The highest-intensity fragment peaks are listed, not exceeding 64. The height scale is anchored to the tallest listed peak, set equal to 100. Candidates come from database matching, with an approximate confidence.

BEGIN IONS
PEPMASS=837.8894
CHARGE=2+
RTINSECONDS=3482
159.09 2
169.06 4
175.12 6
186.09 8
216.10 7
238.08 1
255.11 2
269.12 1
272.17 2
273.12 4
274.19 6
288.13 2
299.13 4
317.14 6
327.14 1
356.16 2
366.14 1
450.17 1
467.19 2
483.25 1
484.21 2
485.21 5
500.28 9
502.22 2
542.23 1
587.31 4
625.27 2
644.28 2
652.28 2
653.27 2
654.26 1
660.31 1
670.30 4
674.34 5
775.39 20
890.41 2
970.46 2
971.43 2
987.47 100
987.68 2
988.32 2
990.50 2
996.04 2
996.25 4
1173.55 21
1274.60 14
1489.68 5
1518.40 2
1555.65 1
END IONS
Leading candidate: GQSQTWPDTSSPEVR - 99%
Chemical formula: C70H107N21O27
Precursor mass error: -0.2 ppm
Explained intensity: 84%
Backbone bonds with an ion: 12 of 14
Assigned peaks: 175.12 [y1]; 274.19 [y2]; 500.28 [y4]; 587.31 [y5]; 674.34 [y6]; 775.39 [y7]; 890.41 [y8]; 987.47 [y9]; 1173.55 [y10]; 1274.60 [y11]; 1489.68 [y13]; 186.09 [b2]; 273.12 [b3]; 502.22 [b5]; 483.25 [y4-NH3]; 169.06 [b2-NH3]; 255.11 [b3-H2O]; 484.21 [b5-H2O]; 670.30 [b6-H2O]; 216.10 [int. QS]; 288.13 [int. TW]; 299.13 [int. SQT-H2O]; 317.14 [int. SQT]; 159.09 [immonium W]

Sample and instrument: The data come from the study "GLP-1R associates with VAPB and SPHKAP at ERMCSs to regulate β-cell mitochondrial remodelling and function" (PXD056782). This one is from Rattus norvegicus. Sample conditions: material: beta cell line (insulinoma cells); extract: anti-FLAG co-immunoprecipitate, on-bead tryptic digest. The peptides come from proteins digested with trypsin. Acquisition: HCD on Q Exactive.